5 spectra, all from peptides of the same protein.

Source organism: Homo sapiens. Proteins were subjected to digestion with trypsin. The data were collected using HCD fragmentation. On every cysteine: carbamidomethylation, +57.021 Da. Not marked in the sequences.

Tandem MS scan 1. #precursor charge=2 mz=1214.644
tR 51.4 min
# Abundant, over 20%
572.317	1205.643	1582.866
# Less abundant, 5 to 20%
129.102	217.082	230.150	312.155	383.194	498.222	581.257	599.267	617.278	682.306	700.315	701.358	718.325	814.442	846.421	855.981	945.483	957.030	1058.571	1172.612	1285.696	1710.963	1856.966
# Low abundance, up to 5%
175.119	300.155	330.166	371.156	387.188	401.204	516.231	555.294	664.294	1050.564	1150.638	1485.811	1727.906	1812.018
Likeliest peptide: Q(deam)SLADTTKPSLINIMIEPQATR (almost certain)
Ions assigned:
175.12 y1
217.08 b2
230.15 TK internal
300.16 LAD internal
312.16 b3-H2O
330.17 b3
383.19 b4-H2O
387.19 SLAD internal
401.20 b4
498.22 b5-H2O
516.23 b5
555.29 y5-NH3
572.32 y5
599.27 b6-H2O
617.28 b6
700.32 b7-H2O
701.36 y6
718.33 b7
814.44 y7
846.42 b8
855.98 y15++
945.48 y8
957.03 y17++
1058.57 y9
1172.61 y10
1205.64 p-H2O++
1285.70 y11
1485.81 y13
1582.87 y14
1710.96 y15
1812.02 y16
1856.97 b17

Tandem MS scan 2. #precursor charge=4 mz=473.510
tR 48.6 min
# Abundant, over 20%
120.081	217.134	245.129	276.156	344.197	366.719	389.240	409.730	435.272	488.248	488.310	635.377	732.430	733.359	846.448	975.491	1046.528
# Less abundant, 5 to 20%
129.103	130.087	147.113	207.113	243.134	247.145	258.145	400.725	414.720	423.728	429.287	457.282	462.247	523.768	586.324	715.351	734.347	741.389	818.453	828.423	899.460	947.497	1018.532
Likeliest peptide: FSARPSSIEAIPFVIEK (highly likely)
Ions assigned:
120.08 F immonium
129.10 y1-H2O
130.09 y1-NH3
147.11 y1
207.11 a2
217.13 PF-CO internal
243.13 IE internal
245.13 PF internal
247.15 FV internal
258.15 y2-H2O
276.16 y2
344.20 PFV internal
366.72 y6++
389.24 y3
414.72 b8-H2O++
423.73 b8++
457.28 IPFV internal
462.25 b4
488.25 b9++
488.31 y4
523.77 b10++
586.32 PFVIE internal
635.38 y5
715.35 b7-H2O
732.43 y6
733.36 b7
818.45 a8
846.45 b8
947.50 a9
975.49 b9
1018.53 a10
1046.53 b10

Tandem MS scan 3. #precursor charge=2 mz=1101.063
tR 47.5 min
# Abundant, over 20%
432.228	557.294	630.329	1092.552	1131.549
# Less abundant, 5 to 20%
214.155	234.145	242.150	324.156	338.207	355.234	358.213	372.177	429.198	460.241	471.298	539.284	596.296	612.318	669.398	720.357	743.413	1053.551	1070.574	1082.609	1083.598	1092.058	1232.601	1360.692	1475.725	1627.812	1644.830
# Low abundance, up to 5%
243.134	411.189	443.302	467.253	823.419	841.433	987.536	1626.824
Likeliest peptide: QLLEELDKTPWQYPPESK (almost certain)
Ions assigned:
214.16 a2
234.15 y2
242.15 b2
243.13 LE internal
324.16 PPE internal
338.21 b3-NH3
355.23 b3
372.18 LEE internal
411.19 PPES internal
460.24 y4
467.25 b4-NH3
539.28 y5-H2O
557.29 y5
596.30 b5-NH3
720.36 y6
823.42 b7-H2O
841.43 b7
1053.55 b9-NH3
1070.57 b9
1092.06 p-H2O++
1092.55 p-NH3++
1131.55 y9
1232.60 y10
1360.69 y11
1475.73 y12
1626.82 b13-H2O
1627.81 b13-NH3
1644.83 b13

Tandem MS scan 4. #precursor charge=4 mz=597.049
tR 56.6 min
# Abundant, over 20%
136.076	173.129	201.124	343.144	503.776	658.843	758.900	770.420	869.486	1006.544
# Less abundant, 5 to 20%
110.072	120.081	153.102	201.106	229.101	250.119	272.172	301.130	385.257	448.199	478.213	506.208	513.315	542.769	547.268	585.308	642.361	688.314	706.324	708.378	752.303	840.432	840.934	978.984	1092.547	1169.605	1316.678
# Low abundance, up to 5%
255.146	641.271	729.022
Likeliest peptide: SLPMNYYTVFYHVQEQLPR (almost certain)
Ions assigned:
110.07 H immonium
120.08 F immonium
136.08 Y immonium
173.13 a2
201.11 PM-CO internal
201.12 b2
229.10 PM internal
255.15 y2-NH3
272.17 y2
301.13 YH internal
343.14 PMN internal
385.26 y3
448.20 FYH internal
503.78 y8++
506.21 PMNY internal
513.32 y4
547.27 VFYH internal
585.31 y9++
642.36 y5
658.84 y10++
688.31 b6-H2O
706.32 b6
708.38 y11++
729.02 y17+++
758.90 y12++
770.42 y6
840.43 y13++
840.93 y13++ isotope
869.49 y7
978.98 y15++
1006.54 y8
1169.61 y9
1316.68 y10

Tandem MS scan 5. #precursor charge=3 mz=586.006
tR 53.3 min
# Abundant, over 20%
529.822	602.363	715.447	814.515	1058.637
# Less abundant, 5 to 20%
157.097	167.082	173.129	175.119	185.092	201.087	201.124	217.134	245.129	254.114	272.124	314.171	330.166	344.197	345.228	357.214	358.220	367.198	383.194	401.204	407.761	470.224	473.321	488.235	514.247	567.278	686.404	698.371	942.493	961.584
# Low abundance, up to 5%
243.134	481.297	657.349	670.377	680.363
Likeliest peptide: PSSIEAIPFVIEKAVR (almost certain)
Ions assigned:
157.10 a2
167.08 b2-H2O
173.13 SI-CO internal
175.12 y1
185.09 b2
201.09 EA internal
201.12 SI internal
217.13 PF-CO internal
243.13 IE internal
245.13 PF internal
254.11 b3-H2O
272.12 b3
314.17 IEA internal
330.17 SIE internal
344.20 PFV internal
345.23 y3
367.20 b4-H2O
401.20 SIEA internal
407.76 y7++
473.32 y4
481.30 y8++
514.25 b5
529.82 y9++
567.28 b6-H2O
602.36 y5
670.38 a7
680.36 b7-H2O
686.40 y12++
698.37 b7
715.45 y6
814.52 y7
942.49 b9
961.58 y8
1058.64 y9

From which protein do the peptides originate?
2-hydroxyacyl-CoA lyase 1 (HACL1, Q9UJ83).

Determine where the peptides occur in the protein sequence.
FSARPSSIEAIPFVIEK (137-153), PSSIEAIPFVIEKAVR (141-156), QLLEELDKTPWQYPPESK (331-348), SLPMNYYTVFYHVQEQLPR (372-390), QSLADTTKPSLINIMIEPQATR (544-565).

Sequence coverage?
Of 578 residues, they cover 79 (14%).